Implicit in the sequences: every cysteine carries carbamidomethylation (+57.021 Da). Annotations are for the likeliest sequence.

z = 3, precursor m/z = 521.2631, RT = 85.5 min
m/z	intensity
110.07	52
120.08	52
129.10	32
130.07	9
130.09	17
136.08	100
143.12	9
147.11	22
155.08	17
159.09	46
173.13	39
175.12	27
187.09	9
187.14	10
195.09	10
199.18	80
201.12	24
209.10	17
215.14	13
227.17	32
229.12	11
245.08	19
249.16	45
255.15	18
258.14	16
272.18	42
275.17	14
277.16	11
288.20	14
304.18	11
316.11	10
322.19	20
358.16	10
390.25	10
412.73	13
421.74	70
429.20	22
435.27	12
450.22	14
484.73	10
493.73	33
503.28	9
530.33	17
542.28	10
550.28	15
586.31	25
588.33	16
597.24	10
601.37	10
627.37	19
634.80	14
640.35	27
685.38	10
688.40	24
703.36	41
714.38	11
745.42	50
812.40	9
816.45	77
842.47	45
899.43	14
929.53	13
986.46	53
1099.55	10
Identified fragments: 110.07 H immonium, 136.08 Y immonium, 159.09 W immonium, 175.12 y(1), 249.16 a(2), 450.22 y(8)^2, 484.73 y(9)-18^2, 493.73 y(9)^2, 550.28 y(10)^2, 634.80 y(11)-17^2, 640.35 y(5), 812.40 y(7), 899.43 y(8), 986.46 y(9), 1099.55 y(10)
ID: LYWISSGN[Deamidated]HTINR - 0.95
Mods: deamidation on N8; Calculated monoisotopic mass: 1560.7685 Da; Matched intensity: 30%; Backbone bonds with an ion: 6 of 12

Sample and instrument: The sample was obtained from Mus musculus. The sample: genotype: wild type. Proteins were digested with trypsin. Acquisition: HCD on Q Exactive Plus.